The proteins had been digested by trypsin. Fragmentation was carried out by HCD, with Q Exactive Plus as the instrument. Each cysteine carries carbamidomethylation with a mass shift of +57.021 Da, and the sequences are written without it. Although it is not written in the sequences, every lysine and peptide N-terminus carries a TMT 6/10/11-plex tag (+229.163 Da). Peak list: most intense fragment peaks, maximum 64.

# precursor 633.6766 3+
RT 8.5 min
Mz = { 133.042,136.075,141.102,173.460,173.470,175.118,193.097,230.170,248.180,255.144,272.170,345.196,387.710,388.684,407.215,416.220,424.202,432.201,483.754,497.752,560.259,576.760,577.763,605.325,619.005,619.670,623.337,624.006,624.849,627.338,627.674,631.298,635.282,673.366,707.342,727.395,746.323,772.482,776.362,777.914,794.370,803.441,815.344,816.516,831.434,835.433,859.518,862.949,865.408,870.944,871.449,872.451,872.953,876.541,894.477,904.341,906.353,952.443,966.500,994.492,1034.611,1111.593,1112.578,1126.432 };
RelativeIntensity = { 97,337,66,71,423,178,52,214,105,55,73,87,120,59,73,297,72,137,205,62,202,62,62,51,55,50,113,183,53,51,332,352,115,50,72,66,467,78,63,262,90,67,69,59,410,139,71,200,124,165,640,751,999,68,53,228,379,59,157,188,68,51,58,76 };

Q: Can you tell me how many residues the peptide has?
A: The peptide is 15 residues long.

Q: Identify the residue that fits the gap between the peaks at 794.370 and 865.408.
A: The spacing of 71.038 matches alanine (A), whose residue mass is 71.037.

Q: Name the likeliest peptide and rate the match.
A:
- DTSSSSASASGSLKR: 99%

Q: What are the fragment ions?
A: 627.674 = precursor-H2O+++ | 777.914 = y14++ | 230.170 = whole tag | 862.949 = b14++ | 175.118 = y1+ | 865.408 = b7+ | 794.370 = b6+ | 345.196 = b1+ | 772.482 = y5-NH3+ | 707.342 = b5+ | 859.518 = y6-NH3+ | 876.541 = y6+ | 1034.611 = y8+ | 727.395 = y13++ | 776.362 = b6-H2O+ | 952.443 = b8+

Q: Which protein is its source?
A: Uncharacterized protein (CTHT_0017830, G0S2N1, Chaetomium thermophilum), residues 54 to 68.